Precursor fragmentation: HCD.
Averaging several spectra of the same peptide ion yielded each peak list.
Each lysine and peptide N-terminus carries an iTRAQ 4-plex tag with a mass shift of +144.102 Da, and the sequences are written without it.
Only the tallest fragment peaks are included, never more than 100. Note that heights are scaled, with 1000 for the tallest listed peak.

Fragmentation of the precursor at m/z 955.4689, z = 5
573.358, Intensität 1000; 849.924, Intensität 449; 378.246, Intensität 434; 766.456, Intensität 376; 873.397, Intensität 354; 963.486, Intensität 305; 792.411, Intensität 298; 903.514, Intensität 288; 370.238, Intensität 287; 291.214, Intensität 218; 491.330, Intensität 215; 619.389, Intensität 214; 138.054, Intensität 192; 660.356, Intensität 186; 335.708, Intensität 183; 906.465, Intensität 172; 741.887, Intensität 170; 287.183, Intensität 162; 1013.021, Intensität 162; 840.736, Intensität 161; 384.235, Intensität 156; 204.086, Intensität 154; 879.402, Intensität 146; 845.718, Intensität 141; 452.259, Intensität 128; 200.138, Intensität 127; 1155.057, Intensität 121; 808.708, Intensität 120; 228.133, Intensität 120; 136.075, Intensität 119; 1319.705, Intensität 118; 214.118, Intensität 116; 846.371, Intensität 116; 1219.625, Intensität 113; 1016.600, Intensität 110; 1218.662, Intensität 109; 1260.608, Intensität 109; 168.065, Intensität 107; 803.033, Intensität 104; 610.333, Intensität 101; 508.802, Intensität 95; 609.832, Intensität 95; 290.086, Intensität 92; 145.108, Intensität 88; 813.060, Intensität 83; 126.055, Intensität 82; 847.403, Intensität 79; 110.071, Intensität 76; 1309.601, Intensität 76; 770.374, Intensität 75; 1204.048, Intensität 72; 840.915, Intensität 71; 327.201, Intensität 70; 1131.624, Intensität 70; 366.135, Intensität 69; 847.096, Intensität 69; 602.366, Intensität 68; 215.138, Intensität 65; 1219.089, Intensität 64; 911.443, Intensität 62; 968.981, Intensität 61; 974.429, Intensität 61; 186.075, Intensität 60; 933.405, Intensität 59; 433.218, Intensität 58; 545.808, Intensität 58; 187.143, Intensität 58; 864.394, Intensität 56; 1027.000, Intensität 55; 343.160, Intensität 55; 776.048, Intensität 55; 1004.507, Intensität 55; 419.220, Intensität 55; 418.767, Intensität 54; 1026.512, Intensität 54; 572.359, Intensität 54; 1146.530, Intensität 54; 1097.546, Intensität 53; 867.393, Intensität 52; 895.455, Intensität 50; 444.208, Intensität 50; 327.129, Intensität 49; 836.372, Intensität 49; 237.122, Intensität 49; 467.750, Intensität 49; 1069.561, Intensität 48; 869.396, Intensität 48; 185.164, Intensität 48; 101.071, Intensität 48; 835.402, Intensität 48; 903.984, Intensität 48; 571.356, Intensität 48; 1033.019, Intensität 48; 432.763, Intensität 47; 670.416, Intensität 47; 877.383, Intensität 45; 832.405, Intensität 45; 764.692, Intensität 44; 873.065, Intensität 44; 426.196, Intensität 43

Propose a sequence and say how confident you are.
SKS(+79.97)PPPPEEEAKDEEEDQTLVNLDTYTSDLHFQISK 0.95

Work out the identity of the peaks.
immonium Q at 101.071 | immonium H at 110.071 | immonium Y at 136.075 | whole tag at 145.108 | internal-TL-CO at 187.143 | internal-NL-CO at 200.138 | internal-VN at 214.118 | internal-TL at 215.138 | internal-NL at 228.133 | b3-H3PO4++ at 287.183 | y1 at 291.214 | internal-LVN at 327.201 | b4-H3PO4++ at 335.708 | internal-NLD at 343.160 | y2 at 378.246 | b5-H3PO4++ at 384.235 | b6-H3PO4++ at 432.763 | internal-NLDT at 444.208 | y6++ at 452.259 | y3 at 491.330 | y7++ at 508.802 | b8-H3PO4++ at 545.808 | b3-H3PO4 at 573.358 | y4-NH3 at 602.366 | y9++ at 609.832 | b9-H3PO4++ at 610.333 | y4 at 619.389 | y10++ at 660.356 | b4-H3PO4 at 670.416 | y11++ at 741.887 | b16+++ at 764.692 | y5 at 766.456 | y12++ at 792.411 | b17+++ at 803.033 | y13-H2O++ at 840.915 | b18+++ at 845.718 | y13++ at 849.924 | b19+++ at 879.402 | b12++ at 895.455 | y6 at 903.514 | b13-H3PO4++ at 903.984 | y14++ at 906.465 | y15++ at 963.486 | y16-NH3++ at 1004.507 | y16++ at 1013.021 | y7 at 1016.600 | b15-H3PO4++ at 1033.019 | y17++ at 1069.561 | b16-H3PO4++ at 1097.546 | y8 at 1131.624 | b16++ at 1146.530 | b17-H3PO4++ at 1155.057 | b17++ at 1204.048 | y9 at 1218.662 | b18-H3PO4++ at 1219.089 | b19-H2O++ at 1309.601 | y10 at 1319.705

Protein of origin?
Heterogeneous nuclear ribonucleoprotein U-like protein 2 (Hnrnpul2, Q00PI9), residues 224 to 259.